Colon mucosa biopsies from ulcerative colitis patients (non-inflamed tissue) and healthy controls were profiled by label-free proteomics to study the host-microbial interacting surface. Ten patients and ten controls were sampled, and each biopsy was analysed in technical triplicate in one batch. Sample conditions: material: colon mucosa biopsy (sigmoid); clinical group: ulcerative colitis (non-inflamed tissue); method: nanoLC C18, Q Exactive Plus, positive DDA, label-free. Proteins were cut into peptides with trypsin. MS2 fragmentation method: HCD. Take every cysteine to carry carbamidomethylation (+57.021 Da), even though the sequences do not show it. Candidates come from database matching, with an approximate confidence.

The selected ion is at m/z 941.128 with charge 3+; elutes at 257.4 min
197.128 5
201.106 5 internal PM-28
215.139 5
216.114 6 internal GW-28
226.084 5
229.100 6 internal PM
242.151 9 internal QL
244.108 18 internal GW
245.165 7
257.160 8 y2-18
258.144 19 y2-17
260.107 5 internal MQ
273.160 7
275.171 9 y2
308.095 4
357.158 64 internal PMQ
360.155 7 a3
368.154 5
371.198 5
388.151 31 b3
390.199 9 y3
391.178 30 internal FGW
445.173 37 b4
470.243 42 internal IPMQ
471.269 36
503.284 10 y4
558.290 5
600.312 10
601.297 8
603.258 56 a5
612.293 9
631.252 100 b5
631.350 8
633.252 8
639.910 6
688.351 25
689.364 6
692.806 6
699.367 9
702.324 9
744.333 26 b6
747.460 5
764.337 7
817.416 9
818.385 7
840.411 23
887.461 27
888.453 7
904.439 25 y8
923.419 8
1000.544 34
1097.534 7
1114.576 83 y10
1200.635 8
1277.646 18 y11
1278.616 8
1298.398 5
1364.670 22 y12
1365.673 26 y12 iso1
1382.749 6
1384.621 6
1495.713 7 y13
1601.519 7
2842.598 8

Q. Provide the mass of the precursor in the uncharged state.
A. 2820.362 Da, where the mass equals 3 times (m/z − 1.00728).

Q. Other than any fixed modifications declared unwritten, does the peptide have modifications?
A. Affirmative: cyclisation to pyroglutamate on the N-terminus.

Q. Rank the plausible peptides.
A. {"[-17.0265]-QEFGWLIPMQLMSYPLSEGQLDQK": "very strong"}